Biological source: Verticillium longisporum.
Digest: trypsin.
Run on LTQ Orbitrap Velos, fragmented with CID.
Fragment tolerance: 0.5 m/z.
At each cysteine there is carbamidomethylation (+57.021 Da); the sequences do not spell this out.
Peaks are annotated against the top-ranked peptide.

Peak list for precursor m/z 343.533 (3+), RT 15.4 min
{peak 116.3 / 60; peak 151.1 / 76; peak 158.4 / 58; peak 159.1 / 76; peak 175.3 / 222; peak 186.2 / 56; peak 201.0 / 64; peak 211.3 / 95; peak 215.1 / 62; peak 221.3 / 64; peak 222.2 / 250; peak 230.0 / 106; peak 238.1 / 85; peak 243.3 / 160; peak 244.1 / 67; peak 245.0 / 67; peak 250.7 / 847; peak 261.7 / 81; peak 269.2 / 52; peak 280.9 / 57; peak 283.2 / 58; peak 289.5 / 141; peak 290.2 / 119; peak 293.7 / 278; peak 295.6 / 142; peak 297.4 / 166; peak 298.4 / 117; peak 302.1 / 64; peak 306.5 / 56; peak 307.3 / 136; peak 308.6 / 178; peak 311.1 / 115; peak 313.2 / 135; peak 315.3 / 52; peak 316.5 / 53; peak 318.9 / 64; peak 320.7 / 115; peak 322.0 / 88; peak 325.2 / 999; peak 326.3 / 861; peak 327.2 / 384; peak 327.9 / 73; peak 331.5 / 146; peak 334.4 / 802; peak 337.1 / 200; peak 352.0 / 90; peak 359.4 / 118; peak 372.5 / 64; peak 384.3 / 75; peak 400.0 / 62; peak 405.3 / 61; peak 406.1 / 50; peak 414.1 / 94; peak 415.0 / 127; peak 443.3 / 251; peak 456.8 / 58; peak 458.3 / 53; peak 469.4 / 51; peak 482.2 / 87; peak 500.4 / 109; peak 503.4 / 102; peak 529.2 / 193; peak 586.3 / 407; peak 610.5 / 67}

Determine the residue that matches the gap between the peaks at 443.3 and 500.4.
The gap amounts to 57.1; the matching residue is glycine (G) at residue mass 57.0.

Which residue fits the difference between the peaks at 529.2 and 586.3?
With a residue mass of 57.0, glycine (G) matches the gap of 57.1.

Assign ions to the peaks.
175.3 [y1] | 443.3 [y4] | 222.2 [y4^2] | 500.4 [y5] | 250.7 [y5^2] | 307.3 [y6^2] | 529.2 [b5] | 586.3 [b6] | 293.7 [b6^2]

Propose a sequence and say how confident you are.
KTVSIGPGNR
Assignment confidence: 99%
Alternative assignments: none

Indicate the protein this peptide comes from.
FAD-binding PCMH-type domain-containing protein (BN1723_013091, A0A0G4LNV3), residues 398 to 407 (shared; other genes: 2).

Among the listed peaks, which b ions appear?
b5 and b6.